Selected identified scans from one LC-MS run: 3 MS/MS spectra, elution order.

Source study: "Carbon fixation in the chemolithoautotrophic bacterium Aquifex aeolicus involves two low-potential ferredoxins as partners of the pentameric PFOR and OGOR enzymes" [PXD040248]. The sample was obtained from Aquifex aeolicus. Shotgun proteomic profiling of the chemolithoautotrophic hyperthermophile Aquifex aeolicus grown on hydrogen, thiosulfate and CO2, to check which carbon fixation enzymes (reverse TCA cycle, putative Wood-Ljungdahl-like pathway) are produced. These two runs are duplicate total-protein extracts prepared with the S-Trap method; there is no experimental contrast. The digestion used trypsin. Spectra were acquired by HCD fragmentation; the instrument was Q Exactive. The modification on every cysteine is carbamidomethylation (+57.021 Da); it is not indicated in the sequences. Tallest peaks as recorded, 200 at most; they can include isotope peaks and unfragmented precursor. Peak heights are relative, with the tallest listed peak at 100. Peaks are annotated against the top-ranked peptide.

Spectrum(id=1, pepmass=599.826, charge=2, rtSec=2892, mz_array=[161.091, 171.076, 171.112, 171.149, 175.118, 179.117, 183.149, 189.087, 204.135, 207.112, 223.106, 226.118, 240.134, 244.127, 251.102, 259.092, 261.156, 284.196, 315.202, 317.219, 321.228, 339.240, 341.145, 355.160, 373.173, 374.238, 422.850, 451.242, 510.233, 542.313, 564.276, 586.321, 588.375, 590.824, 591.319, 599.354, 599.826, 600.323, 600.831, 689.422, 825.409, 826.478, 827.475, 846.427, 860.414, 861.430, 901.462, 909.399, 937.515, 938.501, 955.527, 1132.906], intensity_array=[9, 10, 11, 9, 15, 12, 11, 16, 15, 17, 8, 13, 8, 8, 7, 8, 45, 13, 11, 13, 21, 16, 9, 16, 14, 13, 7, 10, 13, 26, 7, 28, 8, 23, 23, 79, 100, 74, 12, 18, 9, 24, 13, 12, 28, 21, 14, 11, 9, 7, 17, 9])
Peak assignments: 204.135 [y2+], 261.156 [y3+], 374.238 [y4+], 588.375 [y6+], 689.422 [y7+], 826.478 [y8+], 955.527 [y9+], 542.313 [y10++], 244.127 [b2+], 373.173 [b3+], 510.233 [b4+], 825.409 [b7+], 938.501 [b8+], 937.515 [y9-H2O+], 226.118 [b2-H2O+], 355.160 [b3-H2O+], 590.824 [prec-H2O++], 591.319 [prec-NH3++], 599.826 [prec++], 171.112 [int IG], 284.196 [int IIG], 600.323 [prec++ isotope], 827.475 [y8+ isotope]
Sequence: DKEHTTIIGGK
Confidence: confident, 99%
Close rivals: none in contention

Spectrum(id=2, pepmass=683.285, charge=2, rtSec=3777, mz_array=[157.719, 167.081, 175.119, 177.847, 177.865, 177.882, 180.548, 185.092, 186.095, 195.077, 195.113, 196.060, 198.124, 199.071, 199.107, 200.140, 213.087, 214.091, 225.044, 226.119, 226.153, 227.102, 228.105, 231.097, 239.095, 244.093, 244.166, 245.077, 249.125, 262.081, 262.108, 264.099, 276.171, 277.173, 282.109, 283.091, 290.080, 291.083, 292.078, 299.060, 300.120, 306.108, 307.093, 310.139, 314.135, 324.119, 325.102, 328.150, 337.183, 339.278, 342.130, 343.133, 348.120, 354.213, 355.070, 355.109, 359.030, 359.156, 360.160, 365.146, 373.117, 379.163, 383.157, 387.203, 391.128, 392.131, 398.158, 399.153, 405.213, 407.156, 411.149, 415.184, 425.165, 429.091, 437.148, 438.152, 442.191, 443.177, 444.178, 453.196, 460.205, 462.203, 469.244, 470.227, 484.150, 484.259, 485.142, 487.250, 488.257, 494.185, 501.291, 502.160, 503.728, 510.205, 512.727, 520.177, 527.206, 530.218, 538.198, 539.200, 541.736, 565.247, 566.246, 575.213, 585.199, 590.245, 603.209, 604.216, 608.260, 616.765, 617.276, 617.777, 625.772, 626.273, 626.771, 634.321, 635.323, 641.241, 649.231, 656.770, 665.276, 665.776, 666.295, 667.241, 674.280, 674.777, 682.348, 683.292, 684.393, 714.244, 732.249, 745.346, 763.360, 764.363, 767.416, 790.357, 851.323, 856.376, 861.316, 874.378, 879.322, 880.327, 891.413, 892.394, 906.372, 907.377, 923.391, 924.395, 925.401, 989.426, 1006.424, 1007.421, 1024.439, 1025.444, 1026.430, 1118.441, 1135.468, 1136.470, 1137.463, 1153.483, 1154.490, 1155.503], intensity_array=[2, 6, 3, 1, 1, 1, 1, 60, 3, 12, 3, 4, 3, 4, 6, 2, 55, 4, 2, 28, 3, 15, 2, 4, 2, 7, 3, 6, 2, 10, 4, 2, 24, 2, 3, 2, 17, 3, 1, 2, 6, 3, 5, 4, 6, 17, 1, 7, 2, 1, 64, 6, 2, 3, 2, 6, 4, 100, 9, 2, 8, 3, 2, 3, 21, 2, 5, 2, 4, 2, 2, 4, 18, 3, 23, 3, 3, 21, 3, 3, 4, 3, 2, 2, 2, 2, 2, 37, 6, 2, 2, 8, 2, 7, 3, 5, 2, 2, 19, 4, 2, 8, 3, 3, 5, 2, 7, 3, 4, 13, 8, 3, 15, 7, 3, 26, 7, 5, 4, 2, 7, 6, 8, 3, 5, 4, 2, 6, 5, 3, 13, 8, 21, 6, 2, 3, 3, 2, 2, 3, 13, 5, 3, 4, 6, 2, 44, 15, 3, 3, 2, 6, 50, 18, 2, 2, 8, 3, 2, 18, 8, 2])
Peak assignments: 359.156 [y3+], 487.250 [y4+], 634.321 [y5+], 763.360 [y6+], 923.391 [y7+], 462.203 [y7++], 1024.439 [y8+], 512.727 [y8++], 1153.483 [y9+], 625.772 [y10++], 213.087 [b2+], 342.130 [b3+], 443.177 [b4+], 603.209 [b5+], 732.249 [b6+], 879.322 [b7+], 1007.421 [b8+], 616.765 [b10++], 244.093 [y2-H2O+], 245.077 [y2-NH3+], 469.244 [y4-H2O+], 470.227 [y4-NH3+], 745.346 [y6-H2O+], 906.372 [y7-NH3+], 453.196 [y7-H2O++], 1006.424 [y8-H2O+], 1135.468 [y9-H2O+], 195.077 [b2-H2O+], 324.119 [b3-H2O+], 425.165 [b4-H2O+], 585.199 [b5-H2O+], 714.244 [b6-H2O+], 861.316 [b7-H2O+], 608.260 [b10-NH3++], 185.092 [a2+], 314.135 [a3+], 415.184 [a4+], 575.213 [a5+], 851.323 [a7+], 674.280 [prec-H2O++], 198.124 [int PQ-CO], 199.107 [int PE-CO], 226.119 [int PQ], 226.153 [int KP], 227.102 [int PE], 231.097 [int ET], 276.171 [int FK], 290.080 [int CE], 310.139 [int PET-H2O], 328.150 [int PET], 354.213 [int KPQ], 373.117 [int ETC-H2O], 387.203 [int EFK-H2O], 391.128 [int ETC], 405.213 [int EFK], 437.148 [int CEF], 538.198 [int TCEF], 565.247 [int CEFK], 186.095 [a2+ isotope], 214.091 [b2+ isotope], 228.105 [int PE isotope], 277.173 [int FK isotope], 291.083 [int CE isotope], 343.133 [b3+ isotope], 360.160 [y3+ isotope], 392.131 [int ETC isotope], 438.152 [int CEF isotope], 444.178 [b4+ isotope], 488.257 [y4+ isotope], 539.200 [int TCEF isotope], 566.246 [int CEFK isotope], 604.216 [b5+ isotope], 626.273 [y10++ isotope], 626.771 [y10++ 2nd isotope], 635.323 [y5+ isotope], 674.777 [prec-H2O++ isotope], 764.363 [y6+ isotope], 880.327 [b7+ isotope], 907.377 [y7-NH3+ isotope], 924.395 [y7+ isotope], 925.401 [y7+ 2nd isotope], 1025.444 [y8+ isotope], 1136.470 [y9-H2O+ isotope], 1154.490 [y9+ isotope], 1155.503 [y9+ 2nd isotope]
Sequence: DPETCEFKPQD
Confidence: confident, 99%
Close rivals: none in contention

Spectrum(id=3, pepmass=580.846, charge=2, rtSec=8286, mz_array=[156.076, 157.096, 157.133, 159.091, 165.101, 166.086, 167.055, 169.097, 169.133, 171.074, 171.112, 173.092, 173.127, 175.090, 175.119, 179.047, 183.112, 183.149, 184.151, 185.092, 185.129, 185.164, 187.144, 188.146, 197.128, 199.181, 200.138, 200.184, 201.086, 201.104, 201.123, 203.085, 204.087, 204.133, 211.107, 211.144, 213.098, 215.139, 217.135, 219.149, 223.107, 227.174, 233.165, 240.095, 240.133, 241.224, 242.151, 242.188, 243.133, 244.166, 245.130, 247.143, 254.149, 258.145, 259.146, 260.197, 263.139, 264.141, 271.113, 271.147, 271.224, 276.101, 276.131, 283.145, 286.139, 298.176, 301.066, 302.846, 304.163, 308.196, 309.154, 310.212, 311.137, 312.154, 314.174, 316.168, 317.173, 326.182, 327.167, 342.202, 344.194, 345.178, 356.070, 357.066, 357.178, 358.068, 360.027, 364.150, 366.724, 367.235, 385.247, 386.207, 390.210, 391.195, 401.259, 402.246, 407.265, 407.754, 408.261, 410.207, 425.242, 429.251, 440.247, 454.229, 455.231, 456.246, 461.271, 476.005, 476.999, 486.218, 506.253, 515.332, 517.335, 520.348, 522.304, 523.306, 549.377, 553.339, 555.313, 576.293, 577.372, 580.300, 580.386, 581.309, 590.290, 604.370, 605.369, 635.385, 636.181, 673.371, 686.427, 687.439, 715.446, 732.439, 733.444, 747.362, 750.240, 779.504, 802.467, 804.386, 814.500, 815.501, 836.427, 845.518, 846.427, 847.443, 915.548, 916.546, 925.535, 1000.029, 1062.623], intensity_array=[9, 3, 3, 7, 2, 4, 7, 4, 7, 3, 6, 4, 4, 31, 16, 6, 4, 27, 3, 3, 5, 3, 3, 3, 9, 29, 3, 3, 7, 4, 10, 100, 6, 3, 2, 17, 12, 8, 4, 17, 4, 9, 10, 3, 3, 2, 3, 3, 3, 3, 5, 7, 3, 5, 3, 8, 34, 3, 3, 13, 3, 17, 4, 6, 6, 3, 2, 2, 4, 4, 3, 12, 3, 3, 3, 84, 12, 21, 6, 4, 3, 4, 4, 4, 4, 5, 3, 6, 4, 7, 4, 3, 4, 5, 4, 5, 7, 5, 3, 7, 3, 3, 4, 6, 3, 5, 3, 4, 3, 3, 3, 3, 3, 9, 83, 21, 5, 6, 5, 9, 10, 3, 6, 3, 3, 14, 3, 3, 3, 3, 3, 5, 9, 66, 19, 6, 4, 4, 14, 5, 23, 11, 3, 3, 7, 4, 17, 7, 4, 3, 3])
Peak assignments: 156.076 [y1+], 213.098 [y2+], 326.182 [y3+], 522.304 [y5+], 635.385 [y6+], 732.439 [y7+], 366.724 [y7++], 845.518 [y8+], 203.085 [b2+], 316.168 [b3+], 429.251 [b4+], 175.090 [a2+], 401.259 [a4+], 308.196 [int PIP], 310.212 [int IPV], 367.235 [int PVLG], 407.265 [int PIPV], 520.348 [int PIPVL], 577.372 [int PIPVLG], 204.087 [b2+ isotope], 317.173 [b3+ isotope], 523.306 [y5+ isotope], 733.444 [y7+ isotope]
Sequence: AMLIPIPVLGH
Confidence: confident, 99%
Close rivals: none in contention